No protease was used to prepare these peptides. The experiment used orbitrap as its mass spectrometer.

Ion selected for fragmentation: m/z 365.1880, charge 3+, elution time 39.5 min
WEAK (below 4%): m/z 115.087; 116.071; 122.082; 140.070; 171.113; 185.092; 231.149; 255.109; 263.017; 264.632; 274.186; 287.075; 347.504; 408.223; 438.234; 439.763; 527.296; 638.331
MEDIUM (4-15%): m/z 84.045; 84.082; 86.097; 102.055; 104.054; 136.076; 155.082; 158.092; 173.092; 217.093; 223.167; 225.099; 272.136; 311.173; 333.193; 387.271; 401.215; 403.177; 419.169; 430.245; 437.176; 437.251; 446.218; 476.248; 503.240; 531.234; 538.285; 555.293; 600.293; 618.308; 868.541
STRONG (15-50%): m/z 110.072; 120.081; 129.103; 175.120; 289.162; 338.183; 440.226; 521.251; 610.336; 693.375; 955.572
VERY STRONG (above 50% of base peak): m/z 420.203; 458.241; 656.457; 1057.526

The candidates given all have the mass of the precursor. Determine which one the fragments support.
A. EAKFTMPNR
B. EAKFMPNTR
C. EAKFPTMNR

C, EAKFPTMNR. Ion types: b and y; matched: 4 for A, 3 for B and 6 for C.

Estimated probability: 0.99
Identified fragments: 84.045 (imm. E-H2O); 84.082 (imm. K-NH3); 102.055 (a1); 104.054 (imm. M); 120.081 (imm. F); 158.092 (y1-NH3); 173.092 (a2); 175.120 (y1); 272.136 (y2-NH3); 289.162 (y2); 311.173 (b3-H2O); 403.177 (y3-NH3); 420.203 (y3); 438.234 (y7-H2O 2+); 458.241 (b4-H2O); 476.248 (b4); 503.240 (y4-H2O); 521.251 (y4); 555.293 (b5-H2O); 600.293 (y5-H2O); 618.308 (y5)